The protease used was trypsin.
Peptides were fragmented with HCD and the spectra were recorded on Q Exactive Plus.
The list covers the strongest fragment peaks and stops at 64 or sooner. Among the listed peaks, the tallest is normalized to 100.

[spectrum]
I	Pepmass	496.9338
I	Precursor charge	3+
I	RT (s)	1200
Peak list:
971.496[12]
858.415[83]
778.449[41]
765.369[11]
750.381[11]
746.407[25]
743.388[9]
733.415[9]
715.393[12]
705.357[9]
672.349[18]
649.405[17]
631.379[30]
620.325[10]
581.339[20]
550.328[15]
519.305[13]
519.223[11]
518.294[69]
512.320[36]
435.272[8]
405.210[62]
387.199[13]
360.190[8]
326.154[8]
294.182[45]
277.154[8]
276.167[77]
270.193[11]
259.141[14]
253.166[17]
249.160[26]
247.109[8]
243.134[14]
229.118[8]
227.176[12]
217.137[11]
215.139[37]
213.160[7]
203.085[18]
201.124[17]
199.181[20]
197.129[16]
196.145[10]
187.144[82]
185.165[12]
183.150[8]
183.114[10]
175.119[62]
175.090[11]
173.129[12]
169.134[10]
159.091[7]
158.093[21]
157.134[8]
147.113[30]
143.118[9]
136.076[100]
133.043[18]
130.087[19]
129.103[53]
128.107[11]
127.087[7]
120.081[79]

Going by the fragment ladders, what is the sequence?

The precursor, m/z 496.9338 with charge state 3+, has neutral mass 1487.780 Da.

y ions, from the C-terminus, starting at water plus a proton (19.018):
y1 175.119: +156.101 = R
y2 276.167: +101.048 = T
y3 405.210: +129.043 = E
y4 518.294: +113.084 = L/I
y5 631.379: +113.085 = L/I
y6 746.407: +115.028 = D
Mass difference, last y ion to MH+: 742.38 = a stretch that the mass alone does not identify

b ladder as read from the N-terminus, with a proton (1.007) as the base:
b2 270.193: +269.186 = a gap (could be L/I + R, in either order)
b4 512.320: +242.127 = a gap (could be E + L/I, or K + N, in either order)
b5 672.349: +160.029 = C(+57.02)
b6 743.388: +71.039 = A
b7 858.415: +115.027 = D
b8 971.496: +113.081 = L/I

From these steps alone: {269.186}{242.127}C(cam)ADLLETR. Mass does not tell L from I, so L stands for either.

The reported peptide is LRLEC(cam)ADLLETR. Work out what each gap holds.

Gap 269.186 -> LR (269.185)
Gap 242.127 -> LE (242.127)
The whole peptide comes to 1487.777 Da, against 1487.780 measured.

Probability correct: 99%
Fragment annotation: 858.415: b7, 276.167: y2, 518.294: y4, 405.210: y3, 175.119: y1, 512.320: b4, 631.379: y5, 746.407: y6, 158.093: y1-NH3, 672.349: b5, 133.043: immonium C(cam), 253.166: b2-NH3, 259.141: y2-NH3, 387.199: y3-H2O, 715.393: a6, 971.496: b8, 270.193: b2, 743.388: b6, 127.087: b2-NH3 2+